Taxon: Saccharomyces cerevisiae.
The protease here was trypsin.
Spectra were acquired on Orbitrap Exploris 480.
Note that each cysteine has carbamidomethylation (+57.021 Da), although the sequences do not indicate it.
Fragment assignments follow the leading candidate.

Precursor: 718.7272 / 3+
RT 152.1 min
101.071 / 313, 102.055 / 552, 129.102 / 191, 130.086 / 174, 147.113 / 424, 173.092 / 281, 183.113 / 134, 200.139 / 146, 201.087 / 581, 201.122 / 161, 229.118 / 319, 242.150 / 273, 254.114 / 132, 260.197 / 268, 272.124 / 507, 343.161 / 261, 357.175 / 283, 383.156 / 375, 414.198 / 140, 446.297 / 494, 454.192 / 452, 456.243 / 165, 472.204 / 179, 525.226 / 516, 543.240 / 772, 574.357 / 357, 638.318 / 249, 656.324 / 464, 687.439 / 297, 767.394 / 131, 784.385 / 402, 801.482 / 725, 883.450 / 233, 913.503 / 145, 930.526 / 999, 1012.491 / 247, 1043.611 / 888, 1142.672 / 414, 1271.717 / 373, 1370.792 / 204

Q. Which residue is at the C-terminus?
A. K, lysine.

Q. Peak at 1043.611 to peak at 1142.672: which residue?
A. The gap is 99.061, which matches valine (V), residue mass 99.068.

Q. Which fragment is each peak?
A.
y(8)	930.526
y(9)	1043.611
b(6)	543.240
y(7)	801.482
b(2)	201.087
a(1)	102.055
b(6)-H2O	525.226
b(3)	272.124
y(4)	446.297
b(7)	656.324
b(5)-H2O	454.192
y(1)	147.113
y(10)	1142.672
b(8)	784.385
b(4)-H2O	383.156
y(11)	1271.717
y(5)	574.357
VE internal	229.118
imm Q	101.071
y(6)	687.439
QVE internal	357.175
a(2)	173.092
IQ internal	242.150
y(2)	260.197
AAEA internal	343.161
b(7)-H2O	638.318
b(10)	1012.491
b(9)	883.450
y(12)	1370.792
y(1)-H2O	129.102
b(5)	472.204
y(1)-NH3	130.086
QVEV internal	456.243
VE-CO internal	201.122
y(8)-NH3	913.503
b(3)-H2O	254.114

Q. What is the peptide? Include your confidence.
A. EAAEAAIQVEVLENLQSVLK (99%)

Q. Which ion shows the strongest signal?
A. m/z: 930.526 | Ion: y(8) | Description: the last 8 residues (ENLQSVLK), charge 1+

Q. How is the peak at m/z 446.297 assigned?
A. For m/z 446.297, the assignment is y(4): the last 4 residues (SVLK), charge 1+.